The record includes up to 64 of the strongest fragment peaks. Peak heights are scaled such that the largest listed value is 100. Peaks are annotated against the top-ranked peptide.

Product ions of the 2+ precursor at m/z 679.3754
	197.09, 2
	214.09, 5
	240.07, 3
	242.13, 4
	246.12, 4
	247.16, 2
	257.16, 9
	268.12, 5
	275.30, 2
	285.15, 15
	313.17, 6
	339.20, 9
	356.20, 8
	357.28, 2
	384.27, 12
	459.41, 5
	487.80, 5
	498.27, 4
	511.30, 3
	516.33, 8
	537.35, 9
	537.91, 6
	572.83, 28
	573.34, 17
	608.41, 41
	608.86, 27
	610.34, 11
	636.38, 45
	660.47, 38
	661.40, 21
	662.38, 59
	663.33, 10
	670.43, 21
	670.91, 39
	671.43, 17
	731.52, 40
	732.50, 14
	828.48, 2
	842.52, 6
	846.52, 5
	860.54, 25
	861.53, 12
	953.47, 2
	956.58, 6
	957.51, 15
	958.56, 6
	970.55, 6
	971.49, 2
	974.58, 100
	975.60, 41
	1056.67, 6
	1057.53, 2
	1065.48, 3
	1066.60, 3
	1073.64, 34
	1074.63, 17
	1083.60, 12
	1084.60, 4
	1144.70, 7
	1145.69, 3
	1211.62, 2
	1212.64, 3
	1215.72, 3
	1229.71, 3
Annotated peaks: y2 (275.30), y4 (459.41), y5 (516.33), y7 (660.47), y8 (731.52), y9 (860.54), y10 (974.58), y10^2 (487.80), y11 (1073.64), y11^2 (537.35), y12 (1144.70), y12^2 (572.83), y13 (1215.72), y13^2 (608.41), b3 (214.09), b4 (285.15), b5 (384.27), b6 (498.27), b12 (970.55), b13 (1083.60), b14 (1211.62), y10-H2O (956.58), y10-NH3 (957.51), y11-NH3 (1056.67), b3-NH3 (197.09), b7-NH3 (610.34), b12-NH3 (953.47), b13-H2O (1065.48), a4 (257.16), a5 (356.20), y7+i (661.40), y8+i (732.50), y9+i (861.53), y10-NH3+i (958.56), b12+i (971.49), y10+i (975.60), y11-NH3+i (1057.53), y11+i (1074.63), b13+i (1084.60), y12+i (1145.69)
Best candidate: AAAAVNEAGSGALKK
Match probability: 99%
Formula: C57H100N18O20; Calculated monoisotopic mass: 1356.7361 Da; Precursor mass error: +0.1 ppm; Matched intensity: 66%; Cleavages seen: 12 of 14; From protein: Probable cytosol aminopeptidase (pepA, A0A1E7YQ04); Residues: 31-45; Taxon: Acidithiobacillus caldus

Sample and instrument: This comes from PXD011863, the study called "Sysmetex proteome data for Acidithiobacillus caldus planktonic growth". The specimen is from Acidithiobacillus caldus. Proteins were proteolysed with trypsin. The experiment used LTQ Orbitrap Elite as its mass spectrometer. The fragment scans are low resolution (about ±0.5 m/z).